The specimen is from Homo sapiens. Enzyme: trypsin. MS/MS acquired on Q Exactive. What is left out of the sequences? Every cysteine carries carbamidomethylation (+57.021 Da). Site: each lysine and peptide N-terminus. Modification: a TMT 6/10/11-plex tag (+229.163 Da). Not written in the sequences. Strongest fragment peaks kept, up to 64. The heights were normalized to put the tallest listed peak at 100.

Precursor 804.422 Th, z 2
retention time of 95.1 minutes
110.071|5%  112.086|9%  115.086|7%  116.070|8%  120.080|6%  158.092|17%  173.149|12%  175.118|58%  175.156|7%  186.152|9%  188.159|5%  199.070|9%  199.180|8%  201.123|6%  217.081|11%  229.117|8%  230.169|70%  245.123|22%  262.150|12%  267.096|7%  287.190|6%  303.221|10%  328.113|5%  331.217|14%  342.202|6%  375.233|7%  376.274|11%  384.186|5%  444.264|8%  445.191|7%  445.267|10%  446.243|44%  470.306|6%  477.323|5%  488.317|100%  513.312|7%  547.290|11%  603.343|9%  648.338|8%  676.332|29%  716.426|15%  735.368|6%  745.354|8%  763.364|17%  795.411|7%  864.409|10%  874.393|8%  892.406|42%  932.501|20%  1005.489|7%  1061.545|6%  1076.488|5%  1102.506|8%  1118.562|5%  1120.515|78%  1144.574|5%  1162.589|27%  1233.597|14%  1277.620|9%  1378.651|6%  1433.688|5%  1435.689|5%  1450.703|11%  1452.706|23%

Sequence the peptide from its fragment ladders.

The precursor sits at m/z 804.422 with charge 2+, so the neutral mass is 1606.829 Da.

Start at 19.018 (water plus a proton) and follow the y series from the C-terminus:
y1 175.118: +156.100 = R
y2 262.150: +87.032 = S
y3 375.233: +113.083 = L/I
y4 488.317: +113.084 = L/I
y5 603.343: +115.026 = D
y6 716.426: +113.083 = L/I
y8 932.501: +216.075 = maybe D + T, or E + S; order not shown
y9 1061.545: +129.044 = E
y10 1162.589: +101.044 = T
y11 1277.620: +115.031 = D
Interval from the last y ion to the full peptide (MH+): 330.22 = T with the terminal +229.16

Beginning at a proton (1.007), read the b ions from the N-terminus:
b1 331.217: +330.210 = T with the terminal +229.16
b2 446.243: +115.026 = D
b3 547.290: +101.047 = T
b4 676.332: +129.042 = E
b5 763.364: +87.032 = S
b6 892.406: +129.042 = E
b7 1005.489: +113.083 = L/I
b8 1120.515: +115.026 = D
b9 1233.597: +113.082 = L/I
From the end of the b ladder to the whole peptide (MH+, less water): 356.23 = unidentified residues

Matched to TDTESELDLISR, 1606.825 Da calc. The steps do not tell L from I, so the letters chosen there are not shown by the ladders.

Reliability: 0.99
Fragment annotation: y_4 (488.317) | b_8 (1120.515) | whole tag (230.169) | y_1 (175.118) | b_2 (446.243) | b_6 (892.406) | b_4 (676.332) | y_10 (1162.589) | y_2-NH3 (245.123) | y_8 (932.501) | y_1-NH3 (158.092) | b_5 (763.364) | y_6 (716.426) | b_1 (331.217) | b_9 (1233.597) | y_2 (262.150) | int(DT) (217.081) | b_3 (547.290) | a_1 (303.221) | a_6 (864.409) | y_5 (603.343) | int(DT-H2O) (199.070) | imm. R-NH3 (112.086) | y_11 (1277.620) | b_5-H2O (745.354) | b_8-H2O (1102.506) | int(LD) (229.117) | a_4 (648.338) | b_6-H2O (874.393) | p-H2O²⁺ (795.411) | int(SELD) (445.191) | y_3 (375.233) | b_7 (1005.489) | y_4-H2O (470.306) | int(LDL) (342.202) | int(IS) (201.123) | y_9 (1061.545) | a_5 (735.368) | y_10-H2O (1144.574)